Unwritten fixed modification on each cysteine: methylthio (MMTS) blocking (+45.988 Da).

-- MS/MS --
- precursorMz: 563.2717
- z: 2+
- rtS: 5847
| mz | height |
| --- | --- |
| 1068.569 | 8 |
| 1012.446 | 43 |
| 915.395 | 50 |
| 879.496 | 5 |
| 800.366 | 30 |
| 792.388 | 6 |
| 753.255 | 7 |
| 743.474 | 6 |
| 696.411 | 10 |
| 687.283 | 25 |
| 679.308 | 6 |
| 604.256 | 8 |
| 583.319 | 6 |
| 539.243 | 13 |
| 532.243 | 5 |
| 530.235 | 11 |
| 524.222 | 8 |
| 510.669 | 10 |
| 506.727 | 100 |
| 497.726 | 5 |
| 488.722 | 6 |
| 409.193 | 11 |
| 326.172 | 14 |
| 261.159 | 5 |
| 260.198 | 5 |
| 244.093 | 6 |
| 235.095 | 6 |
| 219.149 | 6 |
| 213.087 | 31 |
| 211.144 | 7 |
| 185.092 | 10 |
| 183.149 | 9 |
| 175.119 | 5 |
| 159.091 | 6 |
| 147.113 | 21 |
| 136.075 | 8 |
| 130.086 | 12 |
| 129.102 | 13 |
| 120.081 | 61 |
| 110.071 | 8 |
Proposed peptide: IPDIYDCIK (prob. 0.99)
Mods: only the fixed ones
Intensity explained: 67%
Bonds covered: 8 of 8
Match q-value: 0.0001
Protein: Inositol hexakisphosphate and diphosphoinositol-pentakisphosphate kinase (Ppip5k2, A0ABK0LQY2)
Protein positions: 723-731
Order taken from the database: none
Fragment assignments: 506.727 [y8^2] | 915.395 [y7] | 1012.446 [y8] | 213.087 [internal PD] | 800.366 [y6] | 687.283 [y5] | 147.113 [y1] | 326.172 [b3] | 129.102 [y1-18] | 130.086 [y1-17] | 409.193 [y3] | 185.092 [internal PD-28] | 183.149 [a2] | 136.075 [Imm-Y] | 524.222 [y4] | 211.144 [b2] | 753.255 [internal PDIYDC] | 260.198 [y2] | 497.726 [y8-18^2]

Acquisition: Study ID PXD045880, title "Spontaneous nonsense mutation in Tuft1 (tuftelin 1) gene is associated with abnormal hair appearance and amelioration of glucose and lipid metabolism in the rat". Derived from Rattus norvegicus. The sample: strain: BXH6 recombinant inbred; material: liver; genotype: Tuft1 nonsense mutant. The enzyme used for digestion was trypsin. Measured on Orbitrap Exploris 480 (HCD).